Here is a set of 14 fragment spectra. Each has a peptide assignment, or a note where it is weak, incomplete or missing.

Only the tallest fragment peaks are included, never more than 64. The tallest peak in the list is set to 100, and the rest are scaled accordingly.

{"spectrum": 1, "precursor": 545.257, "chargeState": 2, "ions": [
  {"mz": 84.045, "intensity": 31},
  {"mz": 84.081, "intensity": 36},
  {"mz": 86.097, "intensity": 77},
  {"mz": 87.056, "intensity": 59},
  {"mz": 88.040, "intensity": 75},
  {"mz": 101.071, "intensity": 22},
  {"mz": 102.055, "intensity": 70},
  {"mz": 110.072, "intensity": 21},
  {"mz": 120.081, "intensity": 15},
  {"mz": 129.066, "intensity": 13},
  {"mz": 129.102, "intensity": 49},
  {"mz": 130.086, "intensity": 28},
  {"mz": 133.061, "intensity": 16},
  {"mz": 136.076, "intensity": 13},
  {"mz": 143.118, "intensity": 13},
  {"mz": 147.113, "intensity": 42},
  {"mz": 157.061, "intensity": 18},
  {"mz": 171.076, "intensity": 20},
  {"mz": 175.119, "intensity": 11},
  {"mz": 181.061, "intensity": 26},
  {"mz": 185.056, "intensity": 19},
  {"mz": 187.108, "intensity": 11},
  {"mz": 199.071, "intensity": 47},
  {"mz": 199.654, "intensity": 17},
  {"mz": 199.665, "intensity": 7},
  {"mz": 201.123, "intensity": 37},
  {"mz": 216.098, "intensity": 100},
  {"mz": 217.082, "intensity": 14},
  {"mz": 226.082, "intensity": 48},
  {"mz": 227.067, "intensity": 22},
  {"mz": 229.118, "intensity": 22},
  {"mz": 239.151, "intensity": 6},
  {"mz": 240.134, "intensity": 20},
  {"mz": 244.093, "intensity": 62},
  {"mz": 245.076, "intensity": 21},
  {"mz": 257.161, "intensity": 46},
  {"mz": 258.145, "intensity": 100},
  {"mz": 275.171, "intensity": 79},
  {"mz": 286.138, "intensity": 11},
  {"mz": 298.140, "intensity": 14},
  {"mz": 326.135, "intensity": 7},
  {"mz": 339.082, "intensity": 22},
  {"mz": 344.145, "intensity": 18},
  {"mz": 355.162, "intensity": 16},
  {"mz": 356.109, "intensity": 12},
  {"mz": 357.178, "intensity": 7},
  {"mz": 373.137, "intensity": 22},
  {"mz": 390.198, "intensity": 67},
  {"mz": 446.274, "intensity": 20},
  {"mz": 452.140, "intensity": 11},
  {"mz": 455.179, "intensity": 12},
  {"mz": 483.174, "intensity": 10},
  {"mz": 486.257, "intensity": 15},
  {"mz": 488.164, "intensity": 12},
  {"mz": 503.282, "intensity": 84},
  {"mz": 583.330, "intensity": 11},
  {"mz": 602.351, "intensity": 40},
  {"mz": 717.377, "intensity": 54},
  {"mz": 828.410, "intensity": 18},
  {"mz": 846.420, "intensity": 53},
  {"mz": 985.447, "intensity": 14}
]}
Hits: {"NEEDVLDQK": "99%"}
Ions assigned: {"immonium E-H2O": 84.045, "immonium K-NH3": 84.081, "immonium L/I": 86.097, "a1": 87.056, "immonium D": 88.040, "immonium Q": 101.071, "immonium E": 102.055, "y1-H2O": 129.102, "y1-NH3": 130.086, "y1": 147.113, "int LD-CO": 201.123, "a2": 216.098, "int ED-CO": 217.082, "b2-H2O": 226.082, "b2-NH3": 227.067, "int LD": 229.118, "b2": 244.093, "int ED": 245.076, "y2-H2O": 257.161, "y2-NH3": 258.145, "y2": 275.171, "int EDV-H2O": 326.135, "int EDV": 344.145, "b3-NH3": 356.109, "int LDQ": 357.178, "b3": 373.137, "y3": 390.198, "y4-NH3": 486.257, "b4": 488.164, "y4": 503.282, "y5": 602.351, "y6": 717.377, "y7-H2O": 828.410, "y7": 846.420}

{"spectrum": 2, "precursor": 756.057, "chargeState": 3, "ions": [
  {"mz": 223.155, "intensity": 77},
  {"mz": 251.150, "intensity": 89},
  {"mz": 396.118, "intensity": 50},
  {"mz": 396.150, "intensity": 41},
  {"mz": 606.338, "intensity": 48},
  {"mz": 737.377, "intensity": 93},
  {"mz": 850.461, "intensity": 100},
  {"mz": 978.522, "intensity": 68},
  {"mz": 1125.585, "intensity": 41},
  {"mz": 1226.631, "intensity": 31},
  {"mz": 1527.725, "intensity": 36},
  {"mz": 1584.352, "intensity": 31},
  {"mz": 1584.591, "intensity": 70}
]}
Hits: {"HLVNFKDGETFQLMNLFGR": "90%"}
Ions assigned: {"a2": 223.155, "b2": 251.150, "y5": 606.338, "y6": 737.377, "y7": 850.461, "y8": 978.522, "y9": 1125.585, "y10": 1226.631, "y13": 1527.725}

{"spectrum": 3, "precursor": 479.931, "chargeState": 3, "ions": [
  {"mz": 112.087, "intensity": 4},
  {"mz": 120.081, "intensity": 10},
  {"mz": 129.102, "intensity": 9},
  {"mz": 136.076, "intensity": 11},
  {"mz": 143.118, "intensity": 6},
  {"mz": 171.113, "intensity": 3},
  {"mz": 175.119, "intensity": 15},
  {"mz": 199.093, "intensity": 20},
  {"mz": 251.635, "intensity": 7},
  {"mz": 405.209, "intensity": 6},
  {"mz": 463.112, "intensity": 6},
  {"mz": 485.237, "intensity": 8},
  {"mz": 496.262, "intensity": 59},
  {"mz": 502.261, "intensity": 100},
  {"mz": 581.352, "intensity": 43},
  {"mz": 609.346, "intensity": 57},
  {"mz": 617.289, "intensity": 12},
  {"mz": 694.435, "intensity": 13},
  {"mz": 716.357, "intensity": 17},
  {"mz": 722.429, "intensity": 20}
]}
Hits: {"(cam)-RPANILVDPTER": "70%"}
Ions assigned: {"immonium R-NH3": 112.087, "y1": 175.119, "y4^2+": 251.635, "y3": 405.209, "y4-NH3": 485.237, "b4": 496.262, "y4": 502.261, "a5": 581.352, "b5": 609.346, "y5": 617.289, "a6": 694.435, "y6": 716.357, "b6": 722.429}

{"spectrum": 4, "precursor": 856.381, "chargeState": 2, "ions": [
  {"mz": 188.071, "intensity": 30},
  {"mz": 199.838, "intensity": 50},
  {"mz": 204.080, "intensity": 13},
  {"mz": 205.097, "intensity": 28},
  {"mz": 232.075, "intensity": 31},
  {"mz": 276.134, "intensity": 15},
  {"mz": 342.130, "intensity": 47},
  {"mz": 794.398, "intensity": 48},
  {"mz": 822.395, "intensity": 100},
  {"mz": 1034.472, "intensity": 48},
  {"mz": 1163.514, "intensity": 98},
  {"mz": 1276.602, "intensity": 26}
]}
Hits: {"RIC(cam)QTYPDEIC(cam)AW": "99%"}
Ions assigned: {"int C(cam)A-CO": 204.080, "y1": 205.097, "int C(cam)A": 232.075, "y2": 276.134, "int PDE": 342.130, "a6": 794.398, "b6": 822.395, "b8": 1034.472, "b9": 1163.514, "b10": 1276.602}

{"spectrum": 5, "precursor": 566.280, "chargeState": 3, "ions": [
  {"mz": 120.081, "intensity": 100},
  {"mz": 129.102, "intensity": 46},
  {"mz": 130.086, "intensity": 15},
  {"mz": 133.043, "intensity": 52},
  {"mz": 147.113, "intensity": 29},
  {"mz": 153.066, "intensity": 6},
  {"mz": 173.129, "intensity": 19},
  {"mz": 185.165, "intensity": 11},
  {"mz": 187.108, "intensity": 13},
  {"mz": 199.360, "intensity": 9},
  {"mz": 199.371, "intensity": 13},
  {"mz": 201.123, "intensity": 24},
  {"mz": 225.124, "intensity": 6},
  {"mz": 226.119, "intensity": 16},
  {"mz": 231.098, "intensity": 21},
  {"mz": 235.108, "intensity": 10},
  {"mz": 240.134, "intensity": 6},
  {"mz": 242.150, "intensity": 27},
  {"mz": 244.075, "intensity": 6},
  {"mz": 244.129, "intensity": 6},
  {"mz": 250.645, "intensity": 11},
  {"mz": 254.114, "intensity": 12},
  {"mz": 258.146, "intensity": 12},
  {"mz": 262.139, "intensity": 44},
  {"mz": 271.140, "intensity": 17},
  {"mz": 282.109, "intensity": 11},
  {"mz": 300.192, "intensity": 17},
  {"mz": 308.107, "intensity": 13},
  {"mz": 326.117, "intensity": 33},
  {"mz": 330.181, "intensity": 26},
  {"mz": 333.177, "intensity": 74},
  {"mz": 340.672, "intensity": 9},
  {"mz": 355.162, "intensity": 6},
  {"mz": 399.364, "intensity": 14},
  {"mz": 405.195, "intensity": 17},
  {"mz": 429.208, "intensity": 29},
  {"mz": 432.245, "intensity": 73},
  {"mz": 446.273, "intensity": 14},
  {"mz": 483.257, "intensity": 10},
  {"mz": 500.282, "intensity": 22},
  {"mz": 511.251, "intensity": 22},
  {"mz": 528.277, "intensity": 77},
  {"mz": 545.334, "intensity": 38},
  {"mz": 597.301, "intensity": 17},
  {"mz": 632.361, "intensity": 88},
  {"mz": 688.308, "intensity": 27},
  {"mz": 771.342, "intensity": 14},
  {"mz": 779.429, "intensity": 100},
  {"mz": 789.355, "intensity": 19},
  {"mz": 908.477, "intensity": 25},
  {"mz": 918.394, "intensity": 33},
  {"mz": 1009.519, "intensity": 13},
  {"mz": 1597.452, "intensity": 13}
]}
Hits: {"KENGVC(cam)TEFSLVADK": "99%"}
Ions assigned: {"immonium F": 120.081, "y1-H2O": 129.102, "y1-NH3": 130.086, "immonium C(cam)": 133.043, "y1": 147.113, "int SL-CO": 173.129, "int SL": 201.123, "int TE": 231.098, "int FS": 235.108, "b2-H2O": 240.134, "y2-H2O": 244.129, "b2": 258.146, "y2": 262.139, "int NGV": 271.140, "int SLV": 300.192, "y3": 333.177, "b3-NH3": 355.162, "b4": 429.208, "y4": 432.245, "a5": 500.282, "b5-NH3": 511.251, "b5": 528.277, "y5": 545.334, "y6": 632.361, "b6": 688.308, "b7-H2O": 771.342, "y7": 779.429, "b7": 789.355, "y8": 908.477, "b8": 918.394, "y9": 1009.519}

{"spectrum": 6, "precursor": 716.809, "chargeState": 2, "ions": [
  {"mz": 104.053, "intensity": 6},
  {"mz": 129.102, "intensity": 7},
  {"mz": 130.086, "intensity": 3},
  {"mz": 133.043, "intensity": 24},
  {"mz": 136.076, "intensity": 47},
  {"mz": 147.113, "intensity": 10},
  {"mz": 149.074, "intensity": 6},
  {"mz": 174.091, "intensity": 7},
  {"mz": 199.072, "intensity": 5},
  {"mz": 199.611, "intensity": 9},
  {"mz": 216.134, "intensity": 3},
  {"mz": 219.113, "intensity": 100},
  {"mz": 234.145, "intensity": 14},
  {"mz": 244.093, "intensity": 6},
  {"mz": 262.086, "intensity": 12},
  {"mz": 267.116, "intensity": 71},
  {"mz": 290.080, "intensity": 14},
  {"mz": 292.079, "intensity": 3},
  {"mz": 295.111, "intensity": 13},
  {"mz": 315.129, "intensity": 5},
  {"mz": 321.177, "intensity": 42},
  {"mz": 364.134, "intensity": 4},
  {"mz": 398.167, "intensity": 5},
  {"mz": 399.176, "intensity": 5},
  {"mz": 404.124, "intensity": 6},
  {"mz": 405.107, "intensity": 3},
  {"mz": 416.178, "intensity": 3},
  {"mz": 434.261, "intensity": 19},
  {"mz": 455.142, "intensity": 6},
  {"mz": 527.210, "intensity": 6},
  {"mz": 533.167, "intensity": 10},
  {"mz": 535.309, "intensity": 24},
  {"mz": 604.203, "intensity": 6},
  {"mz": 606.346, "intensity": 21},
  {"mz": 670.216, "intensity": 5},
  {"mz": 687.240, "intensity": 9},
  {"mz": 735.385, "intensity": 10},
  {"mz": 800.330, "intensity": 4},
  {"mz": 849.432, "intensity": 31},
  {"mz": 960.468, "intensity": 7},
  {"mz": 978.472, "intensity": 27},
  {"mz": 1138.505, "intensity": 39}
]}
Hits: {"YMC(cam)ENQ(deam)ATISSK": "95%"}
Ions assigned: {"immonium M": 104.053, "y1-H2O": 129.102, "y1-NH3": 130.086, "immonium C(cam)": 133.043, "immonium Y": 136.076, "y1": 147.113, "y2-H2O": 216.134, "y2": 234.145, "int EN": 244.093, "int C(cam)E-CO": 262.086, "a2": 267.116, "int C(cam)E": 290.080, "int MC(cam)": 292.079, "b2": 295.111, "int NQ(deam)A": 315.129, "y3": 321.177, "int C(cam)EN": 404.124, "int NQ(deam)AT": 416.178, "y4": 434.261, "b3": 455.142, "int C(cam)ENQ(deam)": 533.167, "y5": 535.309, "y6": 606.346, "y7": 735.385, "y8": 849.432, "y9-H2O": 960.468, "y9": 978.472, "y10": 1138.505}

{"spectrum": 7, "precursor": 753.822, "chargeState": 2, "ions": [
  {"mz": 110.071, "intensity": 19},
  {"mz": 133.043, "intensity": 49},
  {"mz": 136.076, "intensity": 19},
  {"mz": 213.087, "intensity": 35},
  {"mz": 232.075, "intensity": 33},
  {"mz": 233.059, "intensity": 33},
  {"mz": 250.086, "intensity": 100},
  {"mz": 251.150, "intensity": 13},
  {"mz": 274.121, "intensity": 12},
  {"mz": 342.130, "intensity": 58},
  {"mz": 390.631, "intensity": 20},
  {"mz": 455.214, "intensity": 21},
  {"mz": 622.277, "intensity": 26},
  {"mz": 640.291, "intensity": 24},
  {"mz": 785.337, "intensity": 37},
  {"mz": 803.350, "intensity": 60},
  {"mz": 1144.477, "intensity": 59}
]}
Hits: {"HIC(cam)QTYPDEIC(cam)A": "90%"}
Ions assigned: {"immonium H": 110.071, "immonium C(cam)": 133.043, "immonium Y": 136.076, "int PD": 213.087, "y2-H2O": 232.075, "y2": 250.086, "b2": 251.150, "int IC(cam)": 274.121, "int PDE": 342.130, "int PDEI": 455.214, "b5-H2O": 622.277, "b5": 640.291, "b6-H2O": 785.337, "b6": 803.350, "b9": 1144.477}

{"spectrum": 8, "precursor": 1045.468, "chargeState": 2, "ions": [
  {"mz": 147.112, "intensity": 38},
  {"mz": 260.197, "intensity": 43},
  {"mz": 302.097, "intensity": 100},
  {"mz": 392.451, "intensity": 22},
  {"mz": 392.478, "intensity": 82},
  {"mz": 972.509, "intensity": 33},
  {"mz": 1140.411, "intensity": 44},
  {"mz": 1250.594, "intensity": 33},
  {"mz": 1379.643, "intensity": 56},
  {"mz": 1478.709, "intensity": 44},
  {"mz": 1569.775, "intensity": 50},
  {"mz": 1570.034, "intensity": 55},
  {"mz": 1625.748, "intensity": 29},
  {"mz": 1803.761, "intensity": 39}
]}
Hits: {"DGEYFVEYDGGNTFTILK with a sodium ion in place of a proton (+21.982 Da); the site is not settled": "40%"}
Ions assigned: {"y1": 147.112, "y2": 260.197, "b3": 302.097, "b9": 1140.411, "y11": 1250.594, "y12": 1379.643, "y13": 1478.709}

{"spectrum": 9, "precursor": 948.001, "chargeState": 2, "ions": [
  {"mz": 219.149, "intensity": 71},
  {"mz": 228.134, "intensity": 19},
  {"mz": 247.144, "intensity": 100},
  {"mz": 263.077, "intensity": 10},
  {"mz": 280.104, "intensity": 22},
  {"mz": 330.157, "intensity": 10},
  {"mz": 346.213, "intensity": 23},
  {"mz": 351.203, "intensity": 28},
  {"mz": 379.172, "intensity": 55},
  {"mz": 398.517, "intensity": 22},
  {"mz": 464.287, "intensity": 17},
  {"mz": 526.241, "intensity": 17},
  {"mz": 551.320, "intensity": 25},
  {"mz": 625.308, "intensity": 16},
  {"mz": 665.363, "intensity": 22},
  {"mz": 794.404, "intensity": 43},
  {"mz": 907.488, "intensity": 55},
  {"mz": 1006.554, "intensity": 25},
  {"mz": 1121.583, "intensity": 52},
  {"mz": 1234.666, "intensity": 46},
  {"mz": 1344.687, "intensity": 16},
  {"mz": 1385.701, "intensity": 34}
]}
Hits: {"FFVQHIDVLENSLGFK as its M+2 isotope": "95%"}
Ions assigned: {"int FV-CO": 219.149, "int VQ": 228.134, "int FV": 247.144, "y3": 351.203, "y4": 464.287, "y5": 551.320, "y6": 665.363, "y7": 794.404, "y8": 907.488, "y9": 1006.554, "y10": 1121.583, "y11": 1234.666}

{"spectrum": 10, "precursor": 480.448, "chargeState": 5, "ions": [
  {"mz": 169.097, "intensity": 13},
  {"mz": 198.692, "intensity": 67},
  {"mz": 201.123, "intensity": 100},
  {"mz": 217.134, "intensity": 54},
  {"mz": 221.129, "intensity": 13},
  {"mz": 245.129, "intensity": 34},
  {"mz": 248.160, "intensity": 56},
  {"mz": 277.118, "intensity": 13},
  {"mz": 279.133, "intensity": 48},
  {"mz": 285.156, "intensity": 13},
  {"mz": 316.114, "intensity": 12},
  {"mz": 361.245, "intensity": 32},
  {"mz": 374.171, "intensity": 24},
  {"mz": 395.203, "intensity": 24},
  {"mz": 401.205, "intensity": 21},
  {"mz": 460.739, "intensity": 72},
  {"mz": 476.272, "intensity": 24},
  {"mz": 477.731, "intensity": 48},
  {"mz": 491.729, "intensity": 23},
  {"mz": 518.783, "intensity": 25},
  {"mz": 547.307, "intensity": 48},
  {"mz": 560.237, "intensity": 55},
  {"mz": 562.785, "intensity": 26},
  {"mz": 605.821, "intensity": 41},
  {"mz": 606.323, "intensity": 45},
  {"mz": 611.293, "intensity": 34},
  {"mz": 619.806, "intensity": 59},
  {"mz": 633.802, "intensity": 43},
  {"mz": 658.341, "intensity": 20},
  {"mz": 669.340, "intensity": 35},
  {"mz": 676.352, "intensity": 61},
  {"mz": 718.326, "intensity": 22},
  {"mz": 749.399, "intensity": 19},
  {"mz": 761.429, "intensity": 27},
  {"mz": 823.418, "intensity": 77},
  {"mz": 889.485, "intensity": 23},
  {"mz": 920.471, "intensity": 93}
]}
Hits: {"VNGIHVVEHEGGHLPFEADITK": "90%"}
Ions assigned: {"y2": 248.160, "int NGI": 285.156, "int EAD": 316.114, "y3": 361.245, "int PFE": 374.171, "int ADIT": 401.205, "y8^2+": 460.739, "y4": 476.272, "y5": 547.307, "int PFEAD": 560.237, "y6-H2O": 658.341, "y6": 676.352, "y7": 823.418, "y8": 920.471}

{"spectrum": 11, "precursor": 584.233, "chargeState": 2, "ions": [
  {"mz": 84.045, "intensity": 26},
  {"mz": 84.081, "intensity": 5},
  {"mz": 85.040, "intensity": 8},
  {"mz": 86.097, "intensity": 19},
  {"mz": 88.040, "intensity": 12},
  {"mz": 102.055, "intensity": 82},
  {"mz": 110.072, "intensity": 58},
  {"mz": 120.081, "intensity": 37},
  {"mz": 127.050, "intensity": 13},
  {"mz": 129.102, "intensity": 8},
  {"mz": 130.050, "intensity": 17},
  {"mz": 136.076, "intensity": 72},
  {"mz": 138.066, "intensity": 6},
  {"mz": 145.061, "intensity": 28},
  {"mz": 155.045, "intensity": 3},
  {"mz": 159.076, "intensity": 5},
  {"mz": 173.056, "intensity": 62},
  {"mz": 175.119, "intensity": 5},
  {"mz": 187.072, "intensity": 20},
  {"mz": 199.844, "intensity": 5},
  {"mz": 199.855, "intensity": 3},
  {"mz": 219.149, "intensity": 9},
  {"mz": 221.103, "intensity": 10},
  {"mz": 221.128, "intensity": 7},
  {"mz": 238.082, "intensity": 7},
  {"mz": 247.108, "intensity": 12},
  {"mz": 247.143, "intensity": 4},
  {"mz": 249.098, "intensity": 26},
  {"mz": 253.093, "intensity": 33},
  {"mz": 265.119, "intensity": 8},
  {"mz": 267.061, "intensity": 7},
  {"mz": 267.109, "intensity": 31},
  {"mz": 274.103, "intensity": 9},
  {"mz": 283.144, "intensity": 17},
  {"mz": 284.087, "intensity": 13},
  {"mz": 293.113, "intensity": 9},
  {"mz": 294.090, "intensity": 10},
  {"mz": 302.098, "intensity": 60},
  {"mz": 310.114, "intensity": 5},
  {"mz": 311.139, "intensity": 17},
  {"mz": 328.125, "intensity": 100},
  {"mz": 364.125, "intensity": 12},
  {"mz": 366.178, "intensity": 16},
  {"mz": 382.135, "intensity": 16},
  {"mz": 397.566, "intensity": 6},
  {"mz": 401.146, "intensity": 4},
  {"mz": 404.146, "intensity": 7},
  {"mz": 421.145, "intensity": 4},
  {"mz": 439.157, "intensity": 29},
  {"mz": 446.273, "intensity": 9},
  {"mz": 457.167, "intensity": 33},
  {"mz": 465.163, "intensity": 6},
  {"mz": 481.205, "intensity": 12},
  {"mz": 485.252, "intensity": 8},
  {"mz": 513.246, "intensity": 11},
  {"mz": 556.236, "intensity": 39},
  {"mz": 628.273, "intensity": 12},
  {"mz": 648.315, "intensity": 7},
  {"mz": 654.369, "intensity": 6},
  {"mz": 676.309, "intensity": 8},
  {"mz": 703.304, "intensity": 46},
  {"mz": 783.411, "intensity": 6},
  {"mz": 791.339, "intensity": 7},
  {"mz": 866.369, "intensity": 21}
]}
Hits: {"DGEYFVEHDG": "99%"}
Ions assigned: {"immonium E-H2O": 84.045, "a1": 88.040, "immonium E": 102.055, "immonium H": 110.072, "immonium F": 120.081, "immonium Y": 136.076, "a2": 145.061, "b2-H2O": 155.045, "int GE-CO": 159.076, "b2": 173.056, "int GE": 187.072, "int FV-CO": 219.149, "int FV": 247.143, "int EH-H2O": 249.098, "int HD": 253.093, "int EY-CO": 265.119, "int EH": 267.109, "a3": 274.103, "int YF-CO": 283.144, "b3-H2O": 284.087, "int EY": 293.113, "b3": 302.098, "y3-H2O": 310.114, "int YF": 311.139, "y3": 328.125, "int EHD-H2O": 364.125, "int VEH": 366.178, "int EHD": 382.135, "y4-H2O": 439.157, "y4": 457.167, "b4": 465.163, "int VEHD": 481.205, "int FVEH": 513.246, "y5": 556.236, "y6": 703.304, "y7": 866.369}

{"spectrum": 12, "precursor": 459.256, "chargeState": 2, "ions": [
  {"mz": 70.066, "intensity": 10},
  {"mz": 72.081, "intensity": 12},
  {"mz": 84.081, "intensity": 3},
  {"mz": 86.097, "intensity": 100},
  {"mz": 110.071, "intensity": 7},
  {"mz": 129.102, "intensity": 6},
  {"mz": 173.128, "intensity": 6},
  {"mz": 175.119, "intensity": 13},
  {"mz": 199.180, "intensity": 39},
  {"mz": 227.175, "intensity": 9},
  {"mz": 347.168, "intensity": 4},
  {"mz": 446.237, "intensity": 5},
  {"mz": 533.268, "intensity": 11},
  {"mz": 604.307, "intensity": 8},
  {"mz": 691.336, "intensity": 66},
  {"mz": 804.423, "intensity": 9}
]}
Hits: {"LLSASVGDR": "99%"}
Ions assigned: {"immonium V": 72.081, "immonium L/I": 86.097, "y1": 175.119, "a2": 199.180, "b2": 227.175, "y3": 347.168, "y4": 446.237, "y5": 533.268, "y6": 604.307, "y7": 691.336, "y8": 804.423}

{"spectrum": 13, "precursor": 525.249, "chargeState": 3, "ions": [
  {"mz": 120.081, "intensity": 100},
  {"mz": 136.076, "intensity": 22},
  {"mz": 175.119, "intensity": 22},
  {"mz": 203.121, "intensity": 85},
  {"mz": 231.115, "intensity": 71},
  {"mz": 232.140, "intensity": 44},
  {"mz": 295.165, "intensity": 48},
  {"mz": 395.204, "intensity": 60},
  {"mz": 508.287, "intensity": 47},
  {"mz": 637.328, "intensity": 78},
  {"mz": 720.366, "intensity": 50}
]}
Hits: {"NGETFQLM(ox)ELYGR": "90%"}
Ions assigned: {"immonium F": 120.081, "immonium Y": 136.076, "y1": 175.119, "y2": 232.140, "y3": 395.204, "y4": 508.287, "y5": 637.328, "y6-CH4SO": 720.366}

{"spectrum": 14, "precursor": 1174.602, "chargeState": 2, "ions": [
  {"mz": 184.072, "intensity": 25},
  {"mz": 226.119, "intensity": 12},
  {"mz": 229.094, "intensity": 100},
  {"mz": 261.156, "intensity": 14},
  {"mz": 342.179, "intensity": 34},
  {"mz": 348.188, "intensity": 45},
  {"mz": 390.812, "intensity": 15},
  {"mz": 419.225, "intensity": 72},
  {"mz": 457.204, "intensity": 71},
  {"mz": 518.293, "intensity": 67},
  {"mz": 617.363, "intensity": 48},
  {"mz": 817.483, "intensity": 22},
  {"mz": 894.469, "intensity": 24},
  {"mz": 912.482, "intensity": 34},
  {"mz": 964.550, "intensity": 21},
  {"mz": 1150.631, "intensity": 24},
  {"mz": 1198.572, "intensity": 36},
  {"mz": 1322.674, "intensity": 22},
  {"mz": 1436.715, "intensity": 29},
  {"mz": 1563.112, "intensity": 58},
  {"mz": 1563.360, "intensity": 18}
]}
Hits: {"(cam)-GNLDVDKLNGDWFSIVVASNK": "70%"}
Ions assigned: {"b2": 229.094, "y2": 261.156, "b3": 342.179, "y3": 348.188, "y4": 419.225, "b4": 457.204, "y5": 518.293, "y6": 617.363, "y8": 817.483, "b8-H2O": 894.469, "b8": 912.482, "y9": 964.550, "y10": 1150.631, "b11": 1198.572, "y12": 1322.674, "y13": 1436.715}

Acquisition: The sample analysed here came from Rattus norvegicus. Proteins were digested with trypsin.